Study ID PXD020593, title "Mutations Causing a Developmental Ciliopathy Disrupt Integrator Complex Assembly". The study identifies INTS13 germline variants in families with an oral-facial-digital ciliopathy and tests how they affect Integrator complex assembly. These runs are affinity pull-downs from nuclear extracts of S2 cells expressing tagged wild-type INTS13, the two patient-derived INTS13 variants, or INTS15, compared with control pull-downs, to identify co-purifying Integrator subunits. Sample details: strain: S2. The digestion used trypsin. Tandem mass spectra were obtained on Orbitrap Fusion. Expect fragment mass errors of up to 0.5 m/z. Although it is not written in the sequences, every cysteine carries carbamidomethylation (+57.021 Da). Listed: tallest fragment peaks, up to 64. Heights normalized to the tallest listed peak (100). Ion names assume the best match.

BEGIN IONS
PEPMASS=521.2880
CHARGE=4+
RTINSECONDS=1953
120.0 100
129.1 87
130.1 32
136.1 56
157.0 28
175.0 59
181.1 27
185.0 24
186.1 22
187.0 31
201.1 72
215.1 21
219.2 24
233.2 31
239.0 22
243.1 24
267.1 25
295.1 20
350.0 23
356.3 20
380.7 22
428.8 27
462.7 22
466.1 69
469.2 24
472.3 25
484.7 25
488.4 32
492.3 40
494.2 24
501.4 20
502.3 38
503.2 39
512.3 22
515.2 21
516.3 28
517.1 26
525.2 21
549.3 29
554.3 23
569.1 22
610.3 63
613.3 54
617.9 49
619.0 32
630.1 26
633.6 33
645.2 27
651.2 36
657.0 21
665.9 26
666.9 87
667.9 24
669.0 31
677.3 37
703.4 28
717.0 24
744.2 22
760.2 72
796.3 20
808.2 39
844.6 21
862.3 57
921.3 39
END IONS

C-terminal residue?
R, arginine.

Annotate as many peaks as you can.
y1+ +R at 175.0, y6+ at 808.2, y7+ +I at 921.3, y8++ +K at 525.2, y10++ +GL at 610.3, y11++ +L at 666.9, b3++ +MKL at 187.0, b5+ +DY at 651.2, b13++ at 760.2, y1-H2O+ at 157.0, b2-NH3+ at 243.1, F immonium at 120.0, Y immonium at 136.1

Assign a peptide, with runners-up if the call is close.
MKLDYVLGLKIEDFLER [99%]

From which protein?
Small ribosomal subunit protein uS4 (RpS9, P55935, Drosophila melanogaster), residues 93 to 109.

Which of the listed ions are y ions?
y1, y6, y7, y8, y10 and y11.